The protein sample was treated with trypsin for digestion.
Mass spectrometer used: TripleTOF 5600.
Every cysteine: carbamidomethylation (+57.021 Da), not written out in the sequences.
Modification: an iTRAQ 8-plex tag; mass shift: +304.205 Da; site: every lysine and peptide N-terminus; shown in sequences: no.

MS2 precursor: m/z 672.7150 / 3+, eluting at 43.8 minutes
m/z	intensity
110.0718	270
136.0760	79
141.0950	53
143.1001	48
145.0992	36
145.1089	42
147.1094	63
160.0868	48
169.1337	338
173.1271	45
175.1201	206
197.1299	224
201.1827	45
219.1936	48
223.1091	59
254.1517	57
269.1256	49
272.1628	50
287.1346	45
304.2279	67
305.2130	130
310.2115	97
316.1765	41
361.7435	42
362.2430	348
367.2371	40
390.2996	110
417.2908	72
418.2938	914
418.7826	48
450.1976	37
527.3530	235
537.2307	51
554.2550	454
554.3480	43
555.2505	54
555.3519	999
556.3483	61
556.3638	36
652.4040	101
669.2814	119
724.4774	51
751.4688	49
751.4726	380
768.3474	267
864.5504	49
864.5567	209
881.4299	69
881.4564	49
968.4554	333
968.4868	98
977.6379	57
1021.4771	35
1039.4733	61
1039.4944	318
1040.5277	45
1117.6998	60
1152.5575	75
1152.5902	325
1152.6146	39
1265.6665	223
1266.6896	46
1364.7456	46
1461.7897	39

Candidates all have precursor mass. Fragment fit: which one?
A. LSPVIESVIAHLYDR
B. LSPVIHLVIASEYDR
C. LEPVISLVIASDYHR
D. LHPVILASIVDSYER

Choice D, LHPVILASIVDSYER. Matched ions (b and y): 2 for A, 3 for B, 2 for C and 17 for D.

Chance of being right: 99%
Explained peaks:
555.3519,b2
418.2938,b1
554.2550,y4
751.4726,b4
968.4554,y8
1152.5902,y10
1039.4944,y9
110.0718,imm. H
768.3474,y6
527.3530,a2
1265.6665,y11
864.5567,b5
175.1201,y1
305.2130,tag ion
669.2814,y5
390.2996,a1
652.4040,b3
310.2115,internal PVI
136.0760,imm. Y
881.4299,y7
1117.6998,b8-H2O
977.6379,b6
537.2307,y4-NH3
1364.7456,y12
287.1346,y2-NH3
367.2371,b4-H2O++
1461.7897,y13
450.1976,y3-NH3